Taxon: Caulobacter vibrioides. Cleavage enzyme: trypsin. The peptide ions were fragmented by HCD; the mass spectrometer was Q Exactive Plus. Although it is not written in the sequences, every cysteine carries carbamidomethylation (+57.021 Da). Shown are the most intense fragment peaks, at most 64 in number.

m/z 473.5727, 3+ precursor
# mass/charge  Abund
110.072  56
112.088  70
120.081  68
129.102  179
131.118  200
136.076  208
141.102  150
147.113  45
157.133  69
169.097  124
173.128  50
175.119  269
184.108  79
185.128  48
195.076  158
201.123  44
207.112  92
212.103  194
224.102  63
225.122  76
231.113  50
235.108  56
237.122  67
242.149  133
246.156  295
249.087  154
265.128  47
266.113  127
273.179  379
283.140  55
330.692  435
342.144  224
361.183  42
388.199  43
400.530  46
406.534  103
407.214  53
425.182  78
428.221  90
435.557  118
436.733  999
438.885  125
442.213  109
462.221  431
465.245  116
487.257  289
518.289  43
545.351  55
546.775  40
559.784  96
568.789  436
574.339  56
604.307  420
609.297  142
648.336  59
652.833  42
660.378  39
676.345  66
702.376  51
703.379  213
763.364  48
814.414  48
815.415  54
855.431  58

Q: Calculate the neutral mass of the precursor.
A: 1417.696 Da, where the mass equals 3 times (m/z − 1.00728).

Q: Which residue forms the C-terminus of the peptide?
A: It is arginine (R).

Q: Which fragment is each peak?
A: y1 175.12 | y4 545.35 | y4^2 273.18 | y5 660.38 | y5^2 330.69 | y7^2 436.73 | y8^2 487.26 | y9^2 568.79 | y10^2 604.31 | y11^2 652.83 | y11^3 435.56 | b2 212.10 | b3 283.14 | y7-NH3 855.43 | y7-NH3^2 428.22 | y9-H2O^2 559.78 | b2-NH3 195.08 | b3-H2O 265.13 | b3-NH3 266.11 | a2 184.11 | int PA-CO 141.10 | int PA 169.10 | int AY-CO 207.11 | int AY 235.11 | Imm-R-NH3 112.09 | Imm-Y 136.08

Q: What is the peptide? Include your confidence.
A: NPAYTPDDLTRR - firm, 99%